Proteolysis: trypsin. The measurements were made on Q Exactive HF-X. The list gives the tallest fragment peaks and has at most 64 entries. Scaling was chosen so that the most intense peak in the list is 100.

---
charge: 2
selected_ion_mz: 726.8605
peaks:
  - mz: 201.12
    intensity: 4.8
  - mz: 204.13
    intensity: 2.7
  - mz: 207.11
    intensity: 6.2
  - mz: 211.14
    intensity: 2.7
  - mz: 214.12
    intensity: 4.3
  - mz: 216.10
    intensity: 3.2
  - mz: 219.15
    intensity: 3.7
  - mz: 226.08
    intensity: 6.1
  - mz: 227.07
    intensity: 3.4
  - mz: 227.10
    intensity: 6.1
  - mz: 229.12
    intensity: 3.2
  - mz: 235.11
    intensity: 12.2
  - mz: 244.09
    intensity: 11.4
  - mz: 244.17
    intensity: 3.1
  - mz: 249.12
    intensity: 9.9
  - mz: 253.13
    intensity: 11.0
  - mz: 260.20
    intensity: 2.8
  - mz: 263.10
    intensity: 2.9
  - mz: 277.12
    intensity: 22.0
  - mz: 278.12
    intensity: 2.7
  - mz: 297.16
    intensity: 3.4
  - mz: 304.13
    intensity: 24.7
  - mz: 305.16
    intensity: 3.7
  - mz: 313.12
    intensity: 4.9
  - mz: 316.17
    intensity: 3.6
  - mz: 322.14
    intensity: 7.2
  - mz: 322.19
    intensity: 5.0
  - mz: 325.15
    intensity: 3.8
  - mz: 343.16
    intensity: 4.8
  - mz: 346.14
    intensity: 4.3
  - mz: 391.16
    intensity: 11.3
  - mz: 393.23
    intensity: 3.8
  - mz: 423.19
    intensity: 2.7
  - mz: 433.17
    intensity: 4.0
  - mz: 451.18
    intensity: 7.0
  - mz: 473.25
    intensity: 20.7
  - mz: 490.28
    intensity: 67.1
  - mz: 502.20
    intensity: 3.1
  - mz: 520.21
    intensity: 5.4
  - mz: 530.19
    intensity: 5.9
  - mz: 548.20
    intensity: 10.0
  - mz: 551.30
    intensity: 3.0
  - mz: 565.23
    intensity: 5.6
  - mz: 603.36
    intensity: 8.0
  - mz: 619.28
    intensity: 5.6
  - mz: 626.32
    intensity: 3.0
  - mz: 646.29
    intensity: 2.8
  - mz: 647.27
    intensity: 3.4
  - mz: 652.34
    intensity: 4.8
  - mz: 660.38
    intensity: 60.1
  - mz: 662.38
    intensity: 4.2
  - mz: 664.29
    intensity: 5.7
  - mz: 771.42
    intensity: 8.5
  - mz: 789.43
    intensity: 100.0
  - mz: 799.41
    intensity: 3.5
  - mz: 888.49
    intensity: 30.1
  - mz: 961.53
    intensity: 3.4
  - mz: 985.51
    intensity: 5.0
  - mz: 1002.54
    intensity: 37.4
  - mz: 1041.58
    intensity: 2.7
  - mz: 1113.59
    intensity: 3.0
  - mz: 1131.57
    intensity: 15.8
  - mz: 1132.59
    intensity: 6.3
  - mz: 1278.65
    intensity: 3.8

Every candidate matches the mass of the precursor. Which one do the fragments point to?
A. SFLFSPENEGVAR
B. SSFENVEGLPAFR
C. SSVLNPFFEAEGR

Option: B; peptide: SSFENVEGLPAFR.

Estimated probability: 0.99
Assigned peaks:
  214.12 NV internal
  229.12 VE internal
  235.11 SF internal
  277.12 FE internal
  304.13 b3-H2O
  305.16 y2-NH3
  322.14 b3
  322.19 y2
  325.15 ENV-H2O internal
  343.16 ENV internal
  391.16 FEN internal
  393.23 y3
  423.19 a4
  433.17 b4-H2O
  451.18 b4
  473.25 y4-NH3
  490.28 y4
  548.20 b5-NH3
  565.23 b5
  603.36 y5
  646.29 b6-H2O
  647.27 b6-NH3
  660.38 y6
  664.29 b6
  771.42 y7-H2O
  789.43 y7
  888.49 y8
  985.51 y9-NH3
  1002.54 y9
  1113.59 y10-H2O
  1131.57 y10
  1278.65 y11